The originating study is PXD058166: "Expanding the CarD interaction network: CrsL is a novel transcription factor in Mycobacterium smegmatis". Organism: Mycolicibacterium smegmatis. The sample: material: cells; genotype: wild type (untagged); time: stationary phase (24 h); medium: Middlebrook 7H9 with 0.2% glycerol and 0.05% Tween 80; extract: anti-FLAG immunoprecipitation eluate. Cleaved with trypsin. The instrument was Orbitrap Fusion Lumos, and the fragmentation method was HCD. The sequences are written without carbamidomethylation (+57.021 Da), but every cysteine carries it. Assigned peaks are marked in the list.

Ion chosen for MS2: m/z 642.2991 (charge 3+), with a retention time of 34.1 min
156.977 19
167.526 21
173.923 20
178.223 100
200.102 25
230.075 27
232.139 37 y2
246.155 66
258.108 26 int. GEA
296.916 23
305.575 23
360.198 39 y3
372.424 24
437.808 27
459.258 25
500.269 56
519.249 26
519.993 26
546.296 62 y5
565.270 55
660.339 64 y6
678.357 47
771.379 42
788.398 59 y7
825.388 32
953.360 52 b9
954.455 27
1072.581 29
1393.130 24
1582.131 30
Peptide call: YANAM(ox)GEAELAQNSVQGR
How sure: very likely, 90%
Molecular formula: C78H125N25O30S
Explained intensity: 30%
Bonds covered: 6 of 17
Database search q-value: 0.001
Protein: 35 kDa protein (MSMEG_2695, A0QVU2)
Position in protein: 197-214
Organism: Mycolicibacterium smegmatis
Observed mass: 1923.875 Da